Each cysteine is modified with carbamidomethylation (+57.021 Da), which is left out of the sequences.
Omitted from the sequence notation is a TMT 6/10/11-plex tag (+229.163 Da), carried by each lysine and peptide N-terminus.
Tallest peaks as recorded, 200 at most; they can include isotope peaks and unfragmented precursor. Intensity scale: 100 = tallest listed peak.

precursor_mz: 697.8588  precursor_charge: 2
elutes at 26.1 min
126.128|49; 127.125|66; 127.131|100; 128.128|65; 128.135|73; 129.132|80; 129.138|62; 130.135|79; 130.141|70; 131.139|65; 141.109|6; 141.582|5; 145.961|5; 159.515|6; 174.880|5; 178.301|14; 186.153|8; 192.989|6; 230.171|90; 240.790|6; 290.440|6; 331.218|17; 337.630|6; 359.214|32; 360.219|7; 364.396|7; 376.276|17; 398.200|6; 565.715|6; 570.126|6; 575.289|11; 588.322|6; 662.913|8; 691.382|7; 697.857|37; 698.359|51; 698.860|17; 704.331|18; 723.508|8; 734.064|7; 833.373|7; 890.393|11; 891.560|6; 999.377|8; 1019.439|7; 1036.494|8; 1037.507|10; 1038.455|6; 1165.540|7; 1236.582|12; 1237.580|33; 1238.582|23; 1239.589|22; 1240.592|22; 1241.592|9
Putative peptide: ESEEDAEK
Match confidence: 0.98
Modifications: only the fixed ones
Calculated mass: 1393.6978 Da
Mass error: +3.7 ppm
Explained intensity: 78%
Backbone bonds with an ion: 5 of 7
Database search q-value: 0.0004
Measured neutral mass: 1393.703 Da
Fragment assignments:
376.28,y1
691.38,y4
1036.49,y7
359.21,b1
575.29,b3
704.33,b4
890.39,b6
1019.44,b7
331.22,a1
697.86,precursor++
230.17,cleaved tag
126.13,reporter ion
127.13,reporter ion
127.13,reporter ion
128.13,reporter ion
128.14,reporter ion
129.13,reporter ion
129.14,reporter ion
130.14,reporter ion
130.14,reporter ion
131.14,reporter ion
360.22,b1 iso1
698.36,precursor++ iso1
698.86,precursor++ iso2

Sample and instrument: The sample was obtained from Mus musculus. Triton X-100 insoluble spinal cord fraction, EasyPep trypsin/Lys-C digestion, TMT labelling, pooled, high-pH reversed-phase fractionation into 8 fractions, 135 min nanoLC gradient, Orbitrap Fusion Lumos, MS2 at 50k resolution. Sample conditions: material: spinal cord, Triton X-100 insoluble fraction; extract: 0.5% Triton X-100 insoluble fraction. The proteins underwent trypsin digestion. Source instrument: Orbitrap Fusion Lumos.